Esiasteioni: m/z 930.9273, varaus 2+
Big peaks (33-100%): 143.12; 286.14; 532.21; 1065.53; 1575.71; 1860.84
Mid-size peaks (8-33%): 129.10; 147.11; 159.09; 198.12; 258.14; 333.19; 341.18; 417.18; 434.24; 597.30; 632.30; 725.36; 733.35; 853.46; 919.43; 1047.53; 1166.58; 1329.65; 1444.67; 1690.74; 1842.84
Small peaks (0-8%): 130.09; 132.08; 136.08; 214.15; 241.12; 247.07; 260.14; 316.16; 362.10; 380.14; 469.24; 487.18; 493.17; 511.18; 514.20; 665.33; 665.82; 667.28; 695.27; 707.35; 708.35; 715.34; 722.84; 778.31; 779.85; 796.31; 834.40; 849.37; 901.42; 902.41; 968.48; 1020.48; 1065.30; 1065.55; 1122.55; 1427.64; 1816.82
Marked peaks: 129.10 is y1-H2O, 130.09 is y1-NH3, 136.08 is imm. Y, 143.12 is a1, 147.11 is y1, 159.09 is imm. W, 247.07 is int DM, 258.14 is a2, 286.14 is b2, 316.16 is y2-NH3, 333.19 is y2, 341.18 is int PDK, 362.10 is int DMD, 380.14 is int DYT, 417.18 is b3, 434.24 is y3, 469.24 is int PDKQ, 511.18 is int MDYT, 514.20 is b4-H2O, 532.21 is b4, 597.30 is y4, 632.30 is int PDKQY, 665.33 is y10++, 667.28 is a5, 695.27 is b5, 707.35 is y5-H2O, 722.84 is y11++, 725.36 is y5, 733.35 is int PDKQYT, 778.31 is b6-H2O, 779.85 is y12-NH3++, 796.31 is b6, 849.37 is b13-NH3++, 853.46 is y6, 968.48 is y7, 1047.53 is y8-H2O, 1065.53 is y8, 1166.58 is y9, 1329.65 is y10, 1444.67 is y11, 1575.71 is y12, 1690.74 is y13, 1860.84 is prec
Interpretation: (+57.02)-IDMDYTPDKQYTWK
Probability: 0.85
Also possible: anything else 0.15
Modifications: carbamidomethylation on the N-terminus; Elemental formula: C84H121N19O27S; Monoisotopic mass: 1859.8400 Da; Error: +0.0 ppm; Cleavages seen: 13 of 13; Species: Nematostella vectensis; Neutral mass: 1859.840 Da; Residues the ladder does not order: none

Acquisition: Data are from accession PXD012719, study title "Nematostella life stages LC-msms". Source organism: Nematostella vectensis. Proteolytic enzyme: trypsin. The mass spectrometer used for acquisition was Q Exactive. The software merged each recognised isotope cluster into one peak at charge 1.